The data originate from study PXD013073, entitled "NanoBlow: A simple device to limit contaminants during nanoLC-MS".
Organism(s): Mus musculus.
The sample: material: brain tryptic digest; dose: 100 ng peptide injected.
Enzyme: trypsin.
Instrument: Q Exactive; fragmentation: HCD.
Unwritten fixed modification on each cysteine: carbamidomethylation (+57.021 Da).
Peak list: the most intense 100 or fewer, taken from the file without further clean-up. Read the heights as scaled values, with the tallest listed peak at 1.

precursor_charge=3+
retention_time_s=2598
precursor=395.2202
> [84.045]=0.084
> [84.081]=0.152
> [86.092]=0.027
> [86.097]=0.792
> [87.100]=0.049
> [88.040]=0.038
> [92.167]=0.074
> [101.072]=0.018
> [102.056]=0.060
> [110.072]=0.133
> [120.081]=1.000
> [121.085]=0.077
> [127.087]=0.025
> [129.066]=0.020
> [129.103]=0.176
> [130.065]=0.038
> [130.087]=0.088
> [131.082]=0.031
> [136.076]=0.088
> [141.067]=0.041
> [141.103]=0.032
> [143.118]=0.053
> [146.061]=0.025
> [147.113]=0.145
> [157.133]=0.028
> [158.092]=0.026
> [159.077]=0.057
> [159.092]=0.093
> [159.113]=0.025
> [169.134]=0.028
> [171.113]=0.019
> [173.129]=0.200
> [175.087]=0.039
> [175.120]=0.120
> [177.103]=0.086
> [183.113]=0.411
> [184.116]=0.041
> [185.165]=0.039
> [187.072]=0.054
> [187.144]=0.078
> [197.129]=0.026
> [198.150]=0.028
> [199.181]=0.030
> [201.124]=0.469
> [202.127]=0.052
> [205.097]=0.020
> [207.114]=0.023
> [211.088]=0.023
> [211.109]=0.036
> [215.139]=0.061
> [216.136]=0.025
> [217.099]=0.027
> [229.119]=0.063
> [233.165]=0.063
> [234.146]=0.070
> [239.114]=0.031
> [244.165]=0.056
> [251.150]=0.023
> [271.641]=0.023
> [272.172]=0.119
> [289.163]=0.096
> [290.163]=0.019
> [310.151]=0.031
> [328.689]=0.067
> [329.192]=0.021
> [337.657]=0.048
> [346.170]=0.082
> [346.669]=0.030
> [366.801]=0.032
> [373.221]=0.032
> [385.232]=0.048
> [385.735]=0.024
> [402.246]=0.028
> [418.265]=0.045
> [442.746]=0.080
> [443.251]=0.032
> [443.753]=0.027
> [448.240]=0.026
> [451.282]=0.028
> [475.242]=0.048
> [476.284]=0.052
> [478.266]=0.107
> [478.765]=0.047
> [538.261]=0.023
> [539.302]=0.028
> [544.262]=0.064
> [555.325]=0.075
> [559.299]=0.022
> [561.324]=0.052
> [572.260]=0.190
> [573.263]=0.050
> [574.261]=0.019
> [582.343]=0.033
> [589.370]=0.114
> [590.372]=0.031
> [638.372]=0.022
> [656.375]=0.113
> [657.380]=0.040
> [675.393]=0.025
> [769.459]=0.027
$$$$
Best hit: EVADITHALSK (0.99)
Modified residues: none; Mass error: +12.1 ppm; Backbone bonds with an ion: 8 of 10; From protein: Rab3 GTPase-activating protein catalytic subunit (Rab3gap1, Q80UJ7); Position in protein: 356-366; Organism: Mus musculus; Neutral mass: 1182.639 Da; Order not shown by the fragments: E1-V2, A8-L9
Assigned peaks:
- 147.113: y(1)
- 234.146: y(2)
- 418.265: y(4)
- 555.325: y(5)
- 656.375: y(6)
- 328.689: y(6)^2
- 769.459: y(7)
- 385.232: y(7)^2
- 442.746: y(8)^2
- 478.266: y(9)^2
- 229.119: b(2)
- 129.103: y(1)-18
- 130.087: y(1)-17
- 216.136: y(2)-18
- 211.109: b(2)-18
- 102.056: a(1)
- 201.124: a(2)
- 310.151: internal THA
- 84.045: imm. E-18
- 84.081: imm. K-17
- 86.097: imm. L/I
- 88.040: imm. D
- 110.072: imm. H
- 87.100: imm. L/I iso1
- 202.127: a(2) iso1
- 329.192: y(6)^2 iso1
- 385.735: y(7)^2 iso1
- 443.251: y(8)^2 iso1
- 443.753: y(8)^2 iso2
- 478.765: y(9)^2 iso1
- 657.380: y(6) iso1